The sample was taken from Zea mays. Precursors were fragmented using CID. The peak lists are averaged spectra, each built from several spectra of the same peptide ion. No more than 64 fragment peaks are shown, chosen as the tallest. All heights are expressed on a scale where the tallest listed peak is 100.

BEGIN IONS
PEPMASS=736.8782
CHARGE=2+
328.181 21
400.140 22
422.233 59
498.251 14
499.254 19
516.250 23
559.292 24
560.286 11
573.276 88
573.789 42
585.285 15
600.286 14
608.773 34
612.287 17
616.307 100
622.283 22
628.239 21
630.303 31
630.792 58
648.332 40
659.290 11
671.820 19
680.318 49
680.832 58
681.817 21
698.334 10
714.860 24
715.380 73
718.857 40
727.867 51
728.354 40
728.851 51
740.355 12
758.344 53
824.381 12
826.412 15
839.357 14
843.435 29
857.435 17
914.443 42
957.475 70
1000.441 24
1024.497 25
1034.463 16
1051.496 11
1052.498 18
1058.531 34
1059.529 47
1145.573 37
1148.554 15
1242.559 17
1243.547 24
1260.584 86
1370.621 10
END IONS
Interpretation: LVDSTNQVGHFQK
Confidence: 99%
Theoretical neutral mass: 1471.7419 Da
Share of listed intensity explained: 70%
Bonds covered: 10 of 12
Stretches of unproven order: F11-K13
Labelled peaks:
616.307,y5
573.276,y10²⁺
1260.584,y11
715.380,y6
957.475,y8
422.233,y3
630.792,y11²⁺
758.344,b7
727.867,prec-H2O²⁺
728.851,prec-NH3²⁺ isotope
680.318,y12²⁺
914.443,b9
728.354,prec-NH3²⁺
1145.573,y10
1058.531,y9
630.303,b6
843.435,y7
559.292,y4
1243.547,y11-NH3
516.250,b5
622.283,y11-NH3²⁺
328.181,b3
671.820,y12-NH3²⁺
857.435,b8
612.287,b6-H2O
1242.559,y11-H2O
1034.463,b10-NH3
826.412,y7-NH3
498.251,b5-H2O
740.355,b7-H2O
1051.496,b10
560.286,y4 isotope
698.334,y6-NH3